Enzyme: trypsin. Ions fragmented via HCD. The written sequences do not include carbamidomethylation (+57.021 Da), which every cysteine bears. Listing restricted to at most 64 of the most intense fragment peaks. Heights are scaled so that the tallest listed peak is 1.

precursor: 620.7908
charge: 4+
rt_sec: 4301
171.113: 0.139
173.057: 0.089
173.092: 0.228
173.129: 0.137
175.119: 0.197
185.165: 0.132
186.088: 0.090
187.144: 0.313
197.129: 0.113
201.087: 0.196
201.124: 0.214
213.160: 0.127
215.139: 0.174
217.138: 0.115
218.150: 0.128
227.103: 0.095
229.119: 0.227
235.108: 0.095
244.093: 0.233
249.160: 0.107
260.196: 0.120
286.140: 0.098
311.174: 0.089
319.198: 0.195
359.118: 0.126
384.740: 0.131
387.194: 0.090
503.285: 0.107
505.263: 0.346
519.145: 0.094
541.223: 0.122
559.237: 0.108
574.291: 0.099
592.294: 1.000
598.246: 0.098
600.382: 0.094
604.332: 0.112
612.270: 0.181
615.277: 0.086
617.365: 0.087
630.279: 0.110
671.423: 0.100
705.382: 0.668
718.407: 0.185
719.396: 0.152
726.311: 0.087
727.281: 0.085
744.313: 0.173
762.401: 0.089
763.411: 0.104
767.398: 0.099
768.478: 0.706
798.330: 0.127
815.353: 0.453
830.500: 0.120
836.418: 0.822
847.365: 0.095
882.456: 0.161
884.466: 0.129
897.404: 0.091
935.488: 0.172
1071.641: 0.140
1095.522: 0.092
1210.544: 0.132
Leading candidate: AEGSDVANAVLDGADCVMLSGETAK
Est. probability: 0.99
Modifications: only the fixed ones | Molecular formula: C100H166N28O41S2 | Monoisotopic mass: 2479.1207 Da | Precursor error: +5.4 ppm | Intensity explained: 60% | Measured neutral mass: 2479.134 Da | Order not shown by the fragments: A1-E2, G3-V6, V10-A14, G21-E22, A24-K25
Annotated peaks: int VA at 171.113 | int DG at 173.057 | a2 at 173.092 | int VL-28 at 185.165 | int AN at 186.088 | b2 at 201.087 | y2-17 at 201.124 | int VL at 213.160 | y2 at 218.150 | int LD at 229.119 | int DGA at 244.093 | int DVA at 286.140 | y3 at 319.198 | int DGAD at 359.118 | y5 at 505.263 | b6-18 at 541.223 | b6 at 559.237 | y6-18 at 574.291 | y6 at 592.294 | b7-18 at 612.270 | b7 at 630.279 | y7 at 705.382 | b8-18 at 726.311 | b8 at 744.313 | b9-17 at 798.330 | b9 at 815.353 | y8 at 836.418 | b10-17 at 897.404 | y9 at 935.488 | y10 at 1095.522 | y11 at 1210.544